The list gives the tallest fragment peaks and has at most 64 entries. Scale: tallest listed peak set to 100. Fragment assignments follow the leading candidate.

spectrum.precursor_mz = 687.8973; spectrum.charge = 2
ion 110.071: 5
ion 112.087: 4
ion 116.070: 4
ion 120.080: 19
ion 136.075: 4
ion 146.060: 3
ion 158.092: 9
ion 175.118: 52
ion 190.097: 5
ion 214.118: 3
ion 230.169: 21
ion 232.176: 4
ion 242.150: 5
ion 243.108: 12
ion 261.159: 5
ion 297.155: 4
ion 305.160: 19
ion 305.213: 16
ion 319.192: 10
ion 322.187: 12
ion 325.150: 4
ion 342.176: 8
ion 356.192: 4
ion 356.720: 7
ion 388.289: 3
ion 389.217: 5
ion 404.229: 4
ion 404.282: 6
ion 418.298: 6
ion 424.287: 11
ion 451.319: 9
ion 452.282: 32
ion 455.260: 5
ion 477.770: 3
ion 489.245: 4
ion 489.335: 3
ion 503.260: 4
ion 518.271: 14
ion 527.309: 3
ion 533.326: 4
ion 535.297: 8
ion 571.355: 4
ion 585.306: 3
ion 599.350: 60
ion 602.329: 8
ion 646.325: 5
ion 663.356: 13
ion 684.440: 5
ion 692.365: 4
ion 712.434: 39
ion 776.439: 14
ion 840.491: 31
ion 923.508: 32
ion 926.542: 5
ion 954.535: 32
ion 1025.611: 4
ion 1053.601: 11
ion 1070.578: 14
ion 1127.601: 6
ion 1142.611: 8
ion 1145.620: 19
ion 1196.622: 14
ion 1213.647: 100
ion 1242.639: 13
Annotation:
175.118: y1
322.187: y2
535.297: y4
663.356: y5
776.439: y6
923.508: y7
452.282: b1
599.350: b2
712.434: b3
840.491: b4
954.535: b5
1053.601: b6
158.092: y1-17
305.160: y2-17
404.229: y3-17
518.271: y4-17
646.325: y5-17
424.287: a1
571.355: a2
684.440: a3
926.542: a5
1025.611: a6
214.118: internal NV
242.150: internal IQ
243.108: internal QN
261.159: internal FI
342.176: internal QNV
356.192: internal IQN
389.217: internal FIQ
455.260: internal IQNV
489.245: internal QNVF
503.260: internal FIQN
112.087: imm. R-17
120.080: imm. F
305.213: cleaved tag
Rank 1: (+304.21)-FFIQNVFR
ID confidence: 99%
Mods: a TMTpro tag on the N-terminus
Formula: C61[13C]7H100N14[15N]2O14
Intensity explained: 63%
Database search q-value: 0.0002
Taxon: Mus musculus
Residues whose order the peaks leave open: none

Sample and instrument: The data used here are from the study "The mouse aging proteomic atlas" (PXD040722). Sample source (organism): Mus musculus. The sample: strain: C57BL/6J; genotype: wild type; mixed in run: ages 6, 15, 24 and 30 months. The digestion used trypsin. Source instrument: Orbitrap Fusion Lumos.